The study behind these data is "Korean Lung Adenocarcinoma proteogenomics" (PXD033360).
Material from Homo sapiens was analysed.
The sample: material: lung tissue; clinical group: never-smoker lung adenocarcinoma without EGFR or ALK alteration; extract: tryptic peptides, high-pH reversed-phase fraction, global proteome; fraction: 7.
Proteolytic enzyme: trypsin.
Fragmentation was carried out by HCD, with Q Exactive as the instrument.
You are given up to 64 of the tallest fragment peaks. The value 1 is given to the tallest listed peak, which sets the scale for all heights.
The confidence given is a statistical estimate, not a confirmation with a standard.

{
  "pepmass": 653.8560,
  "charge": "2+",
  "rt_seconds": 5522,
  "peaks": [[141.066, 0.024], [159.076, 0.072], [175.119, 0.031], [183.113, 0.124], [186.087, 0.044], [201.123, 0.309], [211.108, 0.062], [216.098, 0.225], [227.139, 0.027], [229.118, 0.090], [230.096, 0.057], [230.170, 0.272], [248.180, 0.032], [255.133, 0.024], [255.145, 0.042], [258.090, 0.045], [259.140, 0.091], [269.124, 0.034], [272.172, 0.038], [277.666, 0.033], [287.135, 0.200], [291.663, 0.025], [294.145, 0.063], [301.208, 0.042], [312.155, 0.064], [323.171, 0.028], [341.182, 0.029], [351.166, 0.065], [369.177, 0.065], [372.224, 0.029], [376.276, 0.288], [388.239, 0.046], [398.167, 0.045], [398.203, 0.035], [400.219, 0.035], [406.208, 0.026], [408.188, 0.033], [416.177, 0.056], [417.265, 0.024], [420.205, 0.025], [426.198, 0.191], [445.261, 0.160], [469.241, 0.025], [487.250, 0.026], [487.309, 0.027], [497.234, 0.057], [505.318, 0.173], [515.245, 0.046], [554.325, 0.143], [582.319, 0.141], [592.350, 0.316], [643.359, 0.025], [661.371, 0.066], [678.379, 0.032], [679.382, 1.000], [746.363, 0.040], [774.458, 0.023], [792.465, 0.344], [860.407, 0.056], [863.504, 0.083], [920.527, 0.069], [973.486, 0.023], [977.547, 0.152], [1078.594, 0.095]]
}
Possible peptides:
#1 EVTGGAISSEK(tmt) (prob. 99%)
Mods: a TMT 6/10/11-plex tag on K11
Molecular formula: C52[13C]4H96N13[15N]O21
Monoisotopic mass: 1305.6979 Da
Precursor error: -0.3 ppm
Matched intensity: 71%
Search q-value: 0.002
Source protein: Conserved oligomeric Golgi complex subunit 2 (COG2, Q14746)
Organism: Homo sapiens
Observed mass: 1305.697 Da
Stretches of unproven order: E1-V2
Fragment annotation:
679.382 → y4
792.465 → y5
592.350 → y3
201.123 → a2
376.276 → y1
230.170 → whole tag
216.098 → int TGG
287.135 → int TGGA
426.198 → b5-H2O
505.318 → y2
977.547 → y8
1078.594 → y9
229.118 → b2
863.504 → y6
159.076 → int TG
920.527 → y7
661.371 → y4-H2O
369.177 → b4-H2O
312.155 → b3-H2O
211.108 → b2-H2O
497.234 → b6-H2O
515.245 → b6
186.087 → int GGA
487.309 → y2-H2O
487.250 → a6
141.066 → int TG-H2O
774.458 → y5-H2O